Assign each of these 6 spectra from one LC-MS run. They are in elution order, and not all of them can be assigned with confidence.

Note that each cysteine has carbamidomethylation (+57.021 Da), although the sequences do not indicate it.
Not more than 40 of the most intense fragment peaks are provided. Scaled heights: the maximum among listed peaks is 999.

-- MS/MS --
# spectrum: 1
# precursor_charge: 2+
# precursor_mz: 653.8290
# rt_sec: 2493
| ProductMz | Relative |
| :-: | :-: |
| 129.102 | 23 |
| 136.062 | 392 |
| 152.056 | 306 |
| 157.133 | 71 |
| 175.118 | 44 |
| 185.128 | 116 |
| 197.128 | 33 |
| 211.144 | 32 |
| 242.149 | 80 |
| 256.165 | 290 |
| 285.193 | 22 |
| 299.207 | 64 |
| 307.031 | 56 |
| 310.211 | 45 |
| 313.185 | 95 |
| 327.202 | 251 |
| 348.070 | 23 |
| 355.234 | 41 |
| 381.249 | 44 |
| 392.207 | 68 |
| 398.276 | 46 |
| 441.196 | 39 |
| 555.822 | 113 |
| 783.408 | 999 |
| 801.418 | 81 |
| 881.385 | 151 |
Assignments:
| m/z | ion |
|---|---|
| 157.133 | a2 |
| 175.118 | y1 |
| 185.128 | b2 |
| 197.128 | int. VP |
| 242.149 | int. AAV |
| 256.165 | b3 |
| 299.207 | a4 |
| 327.202 | b4 |
| 355.234 | int. LAAV |
| 392.207 | y8-H3PO4²⁺ |
| 441.196 | y8²⁺ |
| 783.408 | y8-H3PO4 |
| 881.385 | y8 |
Assignment: ALAAVPS(ph)AGSVQR, possible / ALAAVPSAGS(ph)VQR, possible
The peaks do not settle the modification site.
Measured neutral mass: 1305.643 Da

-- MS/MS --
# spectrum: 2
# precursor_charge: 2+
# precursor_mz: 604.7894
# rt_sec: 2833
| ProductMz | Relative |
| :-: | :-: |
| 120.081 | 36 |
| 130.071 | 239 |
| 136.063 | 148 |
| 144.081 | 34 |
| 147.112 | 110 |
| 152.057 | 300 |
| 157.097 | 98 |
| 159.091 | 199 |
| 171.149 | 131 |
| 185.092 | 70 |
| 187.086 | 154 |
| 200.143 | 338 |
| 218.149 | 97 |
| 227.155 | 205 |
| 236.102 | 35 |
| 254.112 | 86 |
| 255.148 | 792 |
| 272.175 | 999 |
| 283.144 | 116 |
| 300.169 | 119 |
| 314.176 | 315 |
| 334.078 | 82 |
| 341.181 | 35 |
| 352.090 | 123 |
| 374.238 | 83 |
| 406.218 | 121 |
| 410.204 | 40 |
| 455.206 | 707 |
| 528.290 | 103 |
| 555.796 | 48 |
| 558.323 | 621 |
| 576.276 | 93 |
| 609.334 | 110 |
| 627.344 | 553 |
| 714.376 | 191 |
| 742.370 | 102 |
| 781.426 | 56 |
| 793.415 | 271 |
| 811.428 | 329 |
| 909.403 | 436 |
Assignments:
| m/z | ion |
|---|---|
| 147.112 | y1 |
| 157.097 | int. GV |
| 159.091 | imm. W |
| 185.092 | int. PS |
| 218.149 | y2 |
| 272.175 | a2 |
| 300.169 | b2 |
| 314.176 | y7-H3PO4²⁺ |
| 334.078 | int. PSS(ph)-H2O |
| 341.181 | int. PSGV |
| 352.090 | int. PSS(ph) |
| 374.238 | y4 |
| 406.218 | y9-H3PO4²⁺ |
| 455.206 | y9²⁺ |
| 555.796 | p-H3PO4²⁺ |
| 558.323 | y6 |
| 627.344 | y7-H3PO4 |
| 714.376 | y8-H3PO4 |
| 811.428 | y9-H3PO4 |
| 909.403 | y9 |
Assignment: WLPSS(ph)PSGVAK, probable
PTMs: phosphorylation on S5 | Chemical formula: C52H82N13O18P | Monoisotopic mass: 1207.5638 Da | Intensity explained: 61% | Cleavages seen: 5 of 10 | Measured neutral mass: 1207.564 Da | Residues the ladder does not order: W1-L2, P3-S5, P6-S7, G8-V9

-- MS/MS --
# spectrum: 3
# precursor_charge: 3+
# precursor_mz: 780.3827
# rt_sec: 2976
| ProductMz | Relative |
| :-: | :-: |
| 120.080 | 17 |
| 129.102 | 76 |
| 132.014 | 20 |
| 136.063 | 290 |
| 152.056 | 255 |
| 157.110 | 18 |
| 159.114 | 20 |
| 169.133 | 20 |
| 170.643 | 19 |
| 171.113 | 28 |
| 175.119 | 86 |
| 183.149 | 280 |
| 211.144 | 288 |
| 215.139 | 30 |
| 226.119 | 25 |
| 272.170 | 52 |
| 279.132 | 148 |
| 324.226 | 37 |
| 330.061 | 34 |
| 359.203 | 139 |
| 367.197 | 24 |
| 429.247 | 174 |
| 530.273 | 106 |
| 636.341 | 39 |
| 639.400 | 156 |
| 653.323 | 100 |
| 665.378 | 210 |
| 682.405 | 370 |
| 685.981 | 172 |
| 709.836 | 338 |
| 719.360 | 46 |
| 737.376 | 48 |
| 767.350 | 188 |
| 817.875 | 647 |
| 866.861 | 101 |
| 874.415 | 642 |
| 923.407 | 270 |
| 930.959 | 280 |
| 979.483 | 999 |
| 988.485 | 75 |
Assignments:
| m/z | ion |
|---|---|
| 157.110 | y1-H2O |
| 171.113 | b2 |
| 175.119 | y1 |
| 183.149 | int. LP-CO |
| 211.144 | int. LP |
| 215.139 | int. LT |
| 226.119 | int. QP |
| 324.226 | int. LPL |
| 359.203 | y3 |
| 530.273 | y10-H3PO4²⁺ |
| 685.981 | y18³⁺ |
| 709.836 | y13-H3PO4²⁺ |
| 719.360 | y7-H3PO4 |
| 767.350 | y14-H3PO4²⁺ |
| 817.875 | y15-H3PO4²⁺ |
| 866.861 | y15²⁺ |
| 874.415 | y16-H3PO4²⁺ |
| 923.407 | y16²⁺ |
| 930.959 | y17-H3PO4²⁺ |
| 979.483 | y18-H3PO4²⁺ |
Assignment: LGLPLLTDCAQPSRPHGS(ph)PSR, likely / LGLPLLTDCAQPS(ph)RPHGSPSR, unlikely
The peaks do not settle the modification site.
Measured neutral mass: 2338.126 Da

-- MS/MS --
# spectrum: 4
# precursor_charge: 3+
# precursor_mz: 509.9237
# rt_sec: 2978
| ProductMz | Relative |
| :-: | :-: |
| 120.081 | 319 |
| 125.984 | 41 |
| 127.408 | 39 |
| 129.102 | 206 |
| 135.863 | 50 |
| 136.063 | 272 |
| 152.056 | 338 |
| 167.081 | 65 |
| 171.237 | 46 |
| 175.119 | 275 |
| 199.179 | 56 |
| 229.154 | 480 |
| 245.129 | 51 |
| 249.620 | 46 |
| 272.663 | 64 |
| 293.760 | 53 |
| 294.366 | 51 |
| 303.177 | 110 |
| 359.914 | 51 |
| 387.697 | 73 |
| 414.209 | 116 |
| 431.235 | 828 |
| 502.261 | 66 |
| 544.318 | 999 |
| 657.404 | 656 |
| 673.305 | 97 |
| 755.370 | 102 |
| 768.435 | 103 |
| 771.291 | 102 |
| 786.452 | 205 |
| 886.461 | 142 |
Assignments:
| m/z | ion |
|---|---|
| 120.081 | imm. F |
| 175.119 | y1 |
| 245.129 | int. PF |
| 272.663 | y4²⁺ |
| 303.177 | y2 |
| 414.209 | y3-NH3 |
| 431.235 | y3 |
| 544.318 | y4 |
| 657.404 | y5 |
| 768.435 | y6-H2O |
| 786.452 | y6 |
| 886.461 | b8-H3PO4 |
Assignment: TKST(ph)PFELIQQR, possible / TKS(ph)TPFELIQQR, unlikely / T(ph)KSTPFELIQQR, unlikely
The peaks do not settle the modification site.
Measured neutral mass: 1526.749 Da

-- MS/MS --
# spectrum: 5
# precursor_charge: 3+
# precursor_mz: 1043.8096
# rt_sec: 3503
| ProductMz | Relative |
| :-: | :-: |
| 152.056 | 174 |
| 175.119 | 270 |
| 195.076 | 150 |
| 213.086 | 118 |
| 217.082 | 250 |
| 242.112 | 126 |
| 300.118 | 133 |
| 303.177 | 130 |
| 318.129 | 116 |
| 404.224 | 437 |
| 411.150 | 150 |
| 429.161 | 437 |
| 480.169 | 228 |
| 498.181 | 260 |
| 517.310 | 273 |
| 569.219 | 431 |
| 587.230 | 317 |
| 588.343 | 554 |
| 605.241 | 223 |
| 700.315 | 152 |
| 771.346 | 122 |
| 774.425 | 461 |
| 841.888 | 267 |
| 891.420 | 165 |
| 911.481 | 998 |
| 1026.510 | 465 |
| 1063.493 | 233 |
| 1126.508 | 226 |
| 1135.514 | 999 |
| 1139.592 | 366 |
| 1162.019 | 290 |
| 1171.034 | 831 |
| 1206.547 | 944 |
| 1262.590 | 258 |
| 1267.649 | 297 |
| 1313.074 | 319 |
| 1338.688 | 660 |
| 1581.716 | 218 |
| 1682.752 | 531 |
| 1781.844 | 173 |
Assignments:
| m/z | ion |
|---|---|
| 175.119 | y1 |
| 213.086 | b2-H2O |
| 217.082 | int. TD |
| 303.177 | y2 |
| 318.129 | a3 |
| 404.224 | y3 |
| 429.161 | b4-H2O |
| 517.310 | y4 |
| 587.230 | b6-H2O |
| 588.343 | y5 |
| 605.241 | b6 |
| 700.315 | b7-H2O |
| 771.346 | b8-H2O |
| 774.425 | y6 |
| 841.888 | y13²⁺ |
| 891.420 | y14²⁺ |
| 911.481 | y7 |
| 1026.510 | y8 |
| 1063.493 | y17²⁺ |
| 1126.508 | y19-H2O²⁺ |
| 1135.514 | y19²⁺ |
| 1139.592 | y9 |
| 1162.019 | y20-H2O²⁺ |
| 1171.034 | y20²⁺ |
| 1206.547 | y21²⁺ |
| 1267.649 | y10 |
| 1338.688 | y11 |
| 1581.716 | y12 |
| 1682.752 | y13 |
| 1781.844 | y14 |
Assignment: ETDTSALAAGSSQEVTY(ph)AQLDHWALTQR, confident
PTMs: phosphorylation on Y17 | Chemical formula: C130H202N37O51P | Monoisotopic mass: 3128.4088 Da | Intensity explained: 84% | Cleavages seen: 19 of 27 | Measured neutral mass: 3128.407 Da | Residues the ladder does not order: E1-A6, G10-S11, S12-E14

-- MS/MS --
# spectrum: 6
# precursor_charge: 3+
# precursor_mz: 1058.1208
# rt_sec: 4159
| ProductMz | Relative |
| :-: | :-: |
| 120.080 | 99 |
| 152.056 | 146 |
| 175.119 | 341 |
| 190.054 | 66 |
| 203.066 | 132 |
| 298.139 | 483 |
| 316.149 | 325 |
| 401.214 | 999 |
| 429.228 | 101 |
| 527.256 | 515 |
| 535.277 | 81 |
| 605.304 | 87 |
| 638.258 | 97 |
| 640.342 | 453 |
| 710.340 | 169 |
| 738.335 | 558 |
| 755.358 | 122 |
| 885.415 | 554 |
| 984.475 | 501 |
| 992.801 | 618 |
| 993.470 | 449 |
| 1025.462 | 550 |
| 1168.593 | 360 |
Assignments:
| m/z | ion |
|---|---|
| 120.080 | imm. F |
| 175.119 | y1 |
| 203.066 | b2 |
| 298.139 | b3-H2O |
| 316.149 | b3 |
| 401.214 | y3 |
| 429.228 | b4 |
| 527.256 | y5-H3PO4 |
| 640.342 | y6-H3PO4 |
| 710.340 | a7 |
| 738.335 | b7 |
| 755.358 | y7-H3PO4 |
| 885.415 | b8 |
| 984.475 | b9 |
| 1025.462 | p-H3PO4³⁺ |
| 1168.593 | b11 |
Assignment: DSLLDGHFVLATLSDTDS(ph)HSQDLGS(ph)PER, unlikely / DSLLDGHFVLATLSDTDSHS(ph)QDLGS(ph)PER, unlikely / DSLLDGHFVLATLS(ph)DTDSHSQDLGS(ph)PER, unlikely / DSLLDGHFVLATLSDT(ph)DSHSQDLGS(ph)PER, unlikely
The peaks do not settle the modification site.
Measured neutral mass: 3171.341 Da

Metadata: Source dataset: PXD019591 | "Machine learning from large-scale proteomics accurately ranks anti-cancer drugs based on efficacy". This sample is of Homo sapiens origin. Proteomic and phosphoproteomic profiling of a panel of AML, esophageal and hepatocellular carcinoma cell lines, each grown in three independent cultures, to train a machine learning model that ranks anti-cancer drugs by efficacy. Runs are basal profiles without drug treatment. The protein sample was treated with trypsin for digestion. For these measurements the instrument was Q Exactive Plus.